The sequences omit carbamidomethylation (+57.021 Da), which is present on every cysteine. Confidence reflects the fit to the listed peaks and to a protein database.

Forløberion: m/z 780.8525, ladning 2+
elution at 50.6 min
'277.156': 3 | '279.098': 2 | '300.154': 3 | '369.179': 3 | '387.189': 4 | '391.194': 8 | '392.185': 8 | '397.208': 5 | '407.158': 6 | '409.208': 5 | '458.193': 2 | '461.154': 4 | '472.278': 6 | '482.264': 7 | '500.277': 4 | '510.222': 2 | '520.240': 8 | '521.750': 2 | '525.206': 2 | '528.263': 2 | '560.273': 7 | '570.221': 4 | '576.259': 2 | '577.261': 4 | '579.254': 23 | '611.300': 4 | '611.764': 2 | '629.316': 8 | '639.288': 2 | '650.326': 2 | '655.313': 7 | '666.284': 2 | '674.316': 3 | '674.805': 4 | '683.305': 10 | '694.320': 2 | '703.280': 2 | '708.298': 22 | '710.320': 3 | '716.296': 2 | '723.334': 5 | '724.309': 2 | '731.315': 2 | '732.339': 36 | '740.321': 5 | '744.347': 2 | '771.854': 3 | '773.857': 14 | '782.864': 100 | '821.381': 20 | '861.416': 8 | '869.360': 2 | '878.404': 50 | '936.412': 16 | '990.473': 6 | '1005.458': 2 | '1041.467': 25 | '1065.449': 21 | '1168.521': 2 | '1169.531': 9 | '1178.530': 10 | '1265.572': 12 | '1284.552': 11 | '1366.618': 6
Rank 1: LYDQYGLNGM[+15.9949]QSR - 90%
Modified residues: oxidation on M10
Monoisotopic mass: 1559.7038 Da
Mass error: -8.6 ppm
Share of listed intensity explained: 31%
Bond coverage: 7 of 12
Measured neutral mass: 1559.690 Da
Order not shown by the fragments: N8-R13
Marked peaks: {"277.156": "b2", "392.185": "b3", "520.240": "b4", "576.259": "y5-H2O", "666.284": "b5-NH3", "683.305": "b5", "708.298": "y6", "724.309": "y12++", "740.321": "b6", "771.854": "p-H2O++", "821.381": "y7", "878.404": "y8", "1041.467": "y9", "1169.531": "y10", "1284.552": "y11"}

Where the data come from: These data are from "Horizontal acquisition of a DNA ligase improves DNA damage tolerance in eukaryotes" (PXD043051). Taxon: Adineta vaga. The peptides result from digestion with trypsin. The experiment used timsTOF Pro as its mass spectrometer.